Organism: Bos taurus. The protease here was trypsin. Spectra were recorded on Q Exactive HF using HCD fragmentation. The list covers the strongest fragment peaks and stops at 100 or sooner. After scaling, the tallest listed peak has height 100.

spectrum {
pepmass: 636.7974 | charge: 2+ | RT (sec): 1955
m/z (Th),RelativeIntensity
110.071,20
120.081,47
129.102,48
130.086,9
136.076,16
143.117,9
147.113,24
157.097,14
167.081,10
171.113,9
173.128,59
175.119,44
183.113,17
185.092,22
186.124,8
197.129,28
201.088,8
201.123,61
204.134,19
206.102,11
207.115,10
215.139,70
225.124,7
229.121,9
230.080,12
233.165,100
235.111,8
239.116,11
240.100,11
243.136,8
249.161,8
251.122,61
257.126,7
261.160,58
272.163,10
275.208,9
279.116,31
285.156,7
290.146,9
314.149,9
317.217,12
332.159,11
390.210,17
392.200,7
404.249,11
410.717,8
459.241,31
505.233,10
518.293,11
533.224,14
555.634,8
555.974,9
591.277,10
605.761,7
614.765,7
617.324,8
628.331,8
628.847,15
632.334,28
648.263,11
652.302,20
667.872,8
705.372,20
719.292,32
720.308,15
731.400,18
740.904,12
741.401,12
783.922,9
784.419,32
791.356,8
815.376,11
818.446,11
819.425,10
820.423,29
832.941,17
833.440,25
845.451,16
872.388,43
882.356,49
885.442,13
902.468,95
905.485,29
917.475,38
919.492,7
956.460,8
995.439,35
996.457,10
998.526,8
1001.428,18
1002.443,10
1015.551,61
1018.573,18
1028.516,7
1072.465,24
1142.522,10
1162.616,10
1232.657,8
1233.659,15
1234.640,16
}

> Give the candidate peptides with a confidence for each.
SLAEGYFDSAGR (almost certain, 99%)

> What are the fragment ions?
201.12 → b2
173.13 → a2
120.08 → imm(F)
175.12 → y1
872.39 → y8
1072.47 → y10
652.30 → y6
1001.43 → y9
390.21 → y4
183.11 → b2-H2O
136.08 → imm(Y)
815.38 → y7
272.16 → b3
505.23 → y5

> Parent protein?
Glutathione S-transferase LANCL1 (LANCL1, F1MVX2), residues 16 to 27.

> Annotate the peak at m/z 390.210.
m/z 390.210 is due to y4, that is, the last 4 residues (SAGR), charge 1+.

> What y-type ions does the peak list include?
y1, y4, y5, y6, y7, y8, y9 and y10.